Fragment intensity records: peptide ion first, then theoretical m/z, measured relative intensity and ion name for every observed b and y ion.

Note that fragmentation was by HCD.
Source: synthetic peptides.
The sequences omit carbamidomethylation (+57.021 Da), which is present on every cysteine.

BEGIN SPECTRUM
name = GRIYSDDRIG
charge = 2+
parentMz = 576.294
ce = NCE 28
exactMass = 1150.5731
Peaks
345.224 / 25 = y3+
460.251 / 100 = y4+
482.236 / 25 = b8++
692.336 / 100 = b6+
END SPECTRUM

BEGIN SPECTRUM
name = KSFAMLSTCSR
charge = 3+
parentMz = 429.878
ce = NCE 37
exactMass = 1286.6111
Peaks
175.119 / 42 = y1+
211.594 / 2 = y3++
216.134 / 7 = b2+
262.118 / 4 = y4++
262.151 / 23 = y2+
363.203 / 5 = b3+
383.202 / 1 = b7++
422.182 / 53 = y3+
434.240 / 37 = b4+
523.229 / 51 = y4+
565.280 / 37 = b5+
610.261 / 100 = y5+
678.364 / 5 = b6+
723.345 / 15 = y6+
END SPECTRUM

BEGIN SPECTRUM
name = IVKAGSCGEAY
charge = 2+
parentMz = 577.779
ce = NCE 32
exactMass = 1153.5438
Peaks
182.081 / 100 = y1+
213.160 / 26 = b2+
253.118 / 51 = y2+
341.255 / 3 = b3+
387.202 / 2 = b8++
412.292 / 8 = b4+
451.724 / 9 = b9++
469.313 / 4 = b5+
487.242 / 2 = b10++
556.345 / 4 = b6+
599.213 / 2 = y5+
716.376 / 5 = b7+
773.397 / 11 = b8+
814.304 / 4 = y8+
902.440 / 34 = b9+
942.399 / 65 = y9+
973.477 / 19 = b10+
1041.467 / 16 = y10+
END SPECTRUM

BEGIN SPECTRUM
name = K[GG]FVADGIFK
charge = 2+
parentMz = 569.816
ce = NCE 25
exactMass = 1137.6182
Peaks
147.113 / 14 = y1+
294.181 / 18 = y2+
390.214 / 34 = b2+
464.287 / 15 = y4+
489.282 / 44 = b3+
560.319 / 20 = b4+
579.314 / 37 = y5+
650.351 / 71 = y6+
675.346 / 9 = b5+
732.367 / 4 = b6+
749.419 / 100 = y7+
845.452 / 15 = b7+
896.488 / 30 = y8+
992.520 / 13 = b8+
END SPECTRUM

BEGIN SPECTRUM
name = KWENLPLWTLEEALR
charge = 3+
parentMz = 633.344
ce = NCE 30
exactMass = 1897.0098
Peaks
175.119 / 12 = y1+
288.203 / 9 = y2+
315.182 / 2 = b2+
336.179 / 3 = b5++
359.240 / 16 = y3+
365.708 / 5 = y6++
384.706 / 13 = b6++
416.232 / 4 = y7++
441.248 / 3 = b7++
444.224 / 2 = b3+
488.283 / 39 = y4+
509.272 / 6 = y8++
534.287 / 7 = b8++
558.267 / 7 = b4+
584.811 / 9 = b9++
614.340 / 6 = y10++
617.325 / 100 = y5+
671.351 / 60 = b5+
730.409 / 62 = y6+
768.404 / 3 = b6+
831.457 / 69 = y7+
881.488 / 63 = b7+
1017.536 / 25 = y8+
1067.567 / 11 = b8+
1130.620 / 4 = y9+
1168.615 / 8 = b9+
END SPECTRUM

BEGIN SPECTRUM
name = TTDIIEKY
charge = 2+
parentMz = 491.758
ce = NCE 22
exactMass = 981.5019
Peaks
182.081 / 22 = y1+
203.103 / 50 = b2+
310.176 / 14 = y2+
318.130 / 18 = b3+
401.221 / 1 = b7++
431.214 / 14 = b4+
439.219 / 15 = y3+
441.234 / 5 = y7++
544.298 / 7 = b5+
552.303 / 34 = y4+
665.387 / 18 = y5+
673.340 / 6 = b6+
780.414 / 100 = y6+
801.435 / 7 = b7+
881.461 / 13 = y7+
END SPECTRUM

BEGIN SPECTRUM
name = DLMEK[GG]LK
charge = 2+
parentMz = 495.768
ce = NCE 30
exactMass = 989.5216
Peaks
147.113 / 8 = y1+
229.118 / 44 = b2+
260.197 / 9 = y2+
360.159 / 5 = b3+
381.713 / 14 = y5++
438.255 / 4 = y6++
489.201 / 1 = b4+
502.335 / 26 = y3+
631.377 / 55 = y4+
762.418 / 100 = y5+
END SPECTRUM

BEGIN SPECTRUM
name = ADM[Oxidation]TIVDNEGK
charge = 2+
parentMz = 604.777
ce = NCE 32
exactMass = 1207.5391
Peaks
147.113 / 9 = y1+
187.071 / 11 = b2+
204.134 / 22 = y2+
333.177 / 6 = y3+
334.107 / 23 = b3+
435.154 / 16 = b4+
447.220 / 27 = y4+
511.745 / 2 = y9++
548.238 / 2 = b5+
562.247 / 37 = y5+
661.315 / 100 = y6+
774.399 / 43 = y7+
875.447 / 43 = y8+
1022.482 / 4 = y9+
END SPECTRUM

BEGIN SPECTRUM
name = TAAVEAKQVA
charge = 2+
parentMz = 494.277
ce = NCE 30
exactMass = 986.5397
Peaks
173.092 / 100 = b2+
189.123 / 11 = y2+
244.129 / 77 = b3+
343.198 / 14 = b4+
372.716 / 5 = y7++
445.277 / 17 = y4+
472.240 / 5 = b5+
516.314 / 28 = y5+
543.277 / 12 = b6+
645.357 / 42 = y6+
671.372 / 14 = b7+
744.425 / 27 = y7+
799.431 / 38 = b8+
815.462 / 33 = y8+
END SPECTRUM

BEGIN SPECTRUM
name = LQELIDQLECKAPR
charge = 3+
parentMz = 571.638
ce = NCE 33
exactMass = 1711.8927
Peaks
175.119 / 11 = y1+
242.150 / 98 = b2+
272.172 / 54 = y2+
316.171 / 10 = y5++
343.209 / 51 = y3+
371.193 / 42 = b3+
380.692 / 3 = y6++
437.234 / 12 = y7++
471.304 / 17 = y4+
484.277 / 7 = b4+
501.263 / 38 = y8++
558.777 / 100 = y9++
615.319 / 85 = y10++
631.334 / 47 = y5+
671.861 / 56 = y11++
712.388 / 5 = b6+
736.382 / 97 = y12++
760.377 / 58 = y6+
800.412 / 9 = y13++
840.446 / 1 = b7+
873.461 / 37 = y7+
1001.520 / 20 = y8+
1116.547 / 49 = y9+
1229.631 / 13 = y10+
1342.715 / 2 = y11+
END SPECTRUM